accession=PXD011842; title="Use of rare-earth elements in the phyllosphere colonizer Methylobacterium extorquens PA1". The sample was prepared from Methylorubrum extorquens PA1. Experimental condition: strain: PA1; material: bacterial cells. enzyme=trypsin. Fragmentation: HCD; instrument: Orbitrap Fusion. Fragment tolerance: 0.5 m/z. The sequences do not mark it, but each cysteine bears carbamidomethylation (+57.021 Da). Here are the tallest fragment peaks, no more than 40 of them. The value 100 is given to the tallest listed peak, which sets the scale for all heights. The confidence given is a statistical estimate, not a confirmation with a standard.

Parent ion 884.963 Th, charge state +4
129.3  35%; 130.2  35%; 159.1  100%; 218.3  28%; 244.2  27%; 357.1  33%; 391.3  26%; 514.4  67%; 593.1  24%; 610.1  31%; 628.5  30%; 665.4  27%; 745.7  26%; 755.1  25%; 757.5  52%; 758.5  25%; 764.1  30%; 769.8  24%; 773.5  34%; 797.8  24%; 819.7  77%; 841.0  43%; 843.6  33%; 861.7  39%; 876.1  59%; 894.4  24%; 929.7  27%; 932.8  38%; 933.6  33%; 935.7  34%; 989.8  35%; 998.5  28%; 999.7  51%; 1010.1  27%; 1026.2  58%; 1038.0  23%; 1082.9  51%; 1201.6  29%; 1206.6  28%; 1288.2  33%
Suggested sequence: DKLVSSEVRPAVENILNEGLSTWLEENPAQAK
Confidence in the match: 90%
Mods: none; Molecular formula: C154H250N42O53; Monoisotopic mass: 3535.8158 Da; Share of listed intensity explained: 51%; Backbone bonds with an ion: 11 of 31; Precursor neutral mass: 3535.823 Da; Stretches of unproven order: D1-K2, L3-I15, N17-E18, S21-W23, L24-E25, P28-Q30, A31-K32
Peak identities: 159.1 (immonium W) | 819.7 (b15++) | 514.4 (y5) | 876.1 (b16++) | 1026.2 (b19++) | 757.5 (y7) | 1082.9 (b20++) | 999.7 (y9) | 130.2 (y1-NH3) | 129.3 (y1-H2O) | 628.5 (y6) | 218.3 (y2) | 244.2 (b2) | 665.4 (b18+++) | 758.5 (y7 isotope) | 894.4 (y16++)